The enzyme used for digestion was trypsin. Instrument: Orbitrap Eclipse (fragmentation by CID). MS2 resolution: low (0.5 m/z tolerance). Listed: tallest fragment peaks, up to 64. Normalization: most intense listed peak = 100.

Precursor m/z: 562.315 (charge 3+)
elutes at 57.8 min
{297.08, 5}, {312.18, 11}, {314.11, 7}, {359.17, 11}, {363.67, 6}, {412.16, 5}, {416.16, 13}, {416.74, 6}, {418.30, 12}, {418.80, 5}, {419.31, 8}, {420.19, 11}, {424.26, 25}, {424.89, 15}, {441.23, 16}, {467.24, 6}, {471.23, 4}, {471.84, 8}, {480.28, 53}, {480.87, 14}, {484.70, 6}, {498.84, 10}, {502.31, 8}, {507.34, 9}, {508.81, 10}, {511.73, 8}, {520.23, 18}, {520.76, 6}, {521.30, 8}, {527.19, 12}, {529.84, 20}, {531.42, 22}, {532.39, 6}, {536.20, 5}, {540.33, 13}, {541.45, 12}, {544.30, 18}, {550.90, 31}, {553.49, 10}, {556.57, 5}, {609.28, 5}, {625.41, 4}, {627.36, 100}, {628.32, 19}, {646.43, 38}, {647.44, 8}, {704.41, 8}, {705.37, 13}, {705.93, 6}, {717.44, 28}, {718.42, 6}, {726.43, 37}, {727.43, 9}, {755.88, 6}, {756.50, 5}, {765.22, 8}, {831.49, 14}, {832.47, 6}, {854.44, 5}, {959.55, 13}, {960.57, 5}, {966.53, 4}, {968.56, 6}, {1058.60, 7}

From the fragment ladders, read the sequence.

With m/z 562.315 and charge 3+, the precursor has a neutral mass of 1683.923 Da.

y ions read from the C-terminal end; the starting point is water plus a proton (19.018):
y2 312.18: +293.16 = a gap (could be H + R, in either order)
y3 441.23: +129.05 = E
y4 540.33: +99.10 = V
y5 627.36: +87.03 = S
y6 726.43: +99.07 = V
y7 854.44: +128.01 = Q
y8 968.56: +114.12 = N
Delta mass, final y ion to intact peptide (MH+): 716.37 = a gap (residues unknown)

Reading from the N-terminal end, the b series starts at a proton (1.007):
b1 418.30: +417.29 = L/I with the terminal +304.21
b2 531.42: +113.12 = L/I
b3 646.43: +115.01 = D
b4 717.44: +71.01 = A
b5 831.49: +114.05 = N
b6 959.55: +128.06 = Q
b7 1058.60: +99.05 = V

Partial sequence: (+304.21)-LLDANQVSVE[gap 293.16]. L = Leu or Ile.

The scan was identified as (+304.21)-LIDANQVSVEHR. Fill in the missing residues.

HR accounts for the 293.16 gap (calc. 293.160).
The whole peptide comes to 1683.923 Da, against 1683.923 measured.

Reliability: 99%
Marked peaks: {"y2": 312.18, "y6++": 363.67, "b1": 418.30, "y3": 441.23, "b6-H2O++": 471.23, "b6++": 480.28, "y8++": 484.70, "y9++": 520.23, "b7++": 529.84, "b2": 531.42, "b2 iso1": 532.39, "y4": 540.33, "y5-H2O": 609.28, "y5": 627.36, "y5 iso1": 628.32, "b3": 646.43, "b3 iso1": 647.44, "b4": 717.44, "b4 iso1": 718.42, "y6": 726.43, "y6 iso1": 727.43, "b11++": 755.88, "b5": 831.49, "b5 iso1": 832.47, "y7": 854.44, "b6": 959.55, "b6 iso1": 960.57, "y8": 968.56, "b7": 1058.60}